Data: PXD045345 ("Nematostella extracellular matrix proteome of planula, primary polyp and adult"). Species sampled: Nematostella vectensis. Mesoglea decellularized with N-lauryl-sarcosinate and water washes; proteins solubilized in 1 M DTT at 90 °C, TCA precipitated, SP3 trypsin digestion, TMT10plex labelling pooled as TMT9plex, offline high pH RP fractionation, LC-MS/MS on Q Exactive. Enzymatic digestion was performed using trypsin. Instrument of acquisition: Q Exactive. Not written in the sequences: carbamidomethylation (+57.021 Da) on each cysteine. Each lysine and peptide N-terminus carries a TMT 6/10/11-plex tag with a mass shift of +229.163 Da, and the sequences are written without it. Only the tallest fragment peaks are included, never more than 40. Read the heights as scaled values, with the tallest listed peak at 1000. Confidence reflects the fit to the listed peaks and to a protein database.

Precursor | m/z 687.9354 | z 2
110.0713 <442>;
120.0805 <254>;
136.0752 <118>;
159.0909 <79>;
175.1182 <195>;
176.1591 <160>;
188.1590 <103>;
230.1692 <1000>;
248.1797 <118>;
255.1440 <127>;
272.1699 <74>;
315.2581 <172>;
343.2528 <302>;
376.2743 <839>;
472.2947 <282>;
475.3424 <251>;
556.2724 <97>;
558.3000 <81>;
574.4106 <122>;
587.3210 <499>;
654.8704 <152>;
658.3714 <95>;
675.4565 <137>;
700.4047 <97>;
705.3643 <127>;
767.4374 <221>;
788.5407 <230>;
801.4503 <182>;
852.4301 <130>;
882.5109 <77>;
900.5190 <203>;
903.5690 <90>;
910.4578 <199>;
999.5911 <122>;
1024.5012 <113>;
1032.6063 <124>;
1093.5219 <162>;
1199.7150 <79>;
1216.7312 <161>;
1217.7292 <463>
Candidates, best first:
* LEDLTVVK (confidence 99%)
Formula: C57[13C]8H113N11[15N]2O18; Theoretical neutral mass: 1373.8536 Da; Mass error: +2.0 ppm; Intensity explained: 56%; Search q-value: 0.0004; From protein: cGMP-dependent protein kinase (NEMVEDRAFT_v1g244400, A7SCZ7); Protein positions: 349-356; Species: Nematostella vectensis; Neutral mass: 1373.856 Da; Residues the ladder does not order: none
Explained peaks: y1 = 376.2743, y2 = 475.3424, y3 = 574.4106, y4 = 675.4565, y5 = 788.5407, y6 = 903.5690, y7 = 1032.6063, b1 = 343.2528, b2 = 472.2947, b3 = 587.3210, b4 = 700.4047, b5 = 801.4503, b6 = 900.5190, b7 = 999.5911, b6-H2O = 882.5109, a1 = 315.2581, tag ion = 230.1692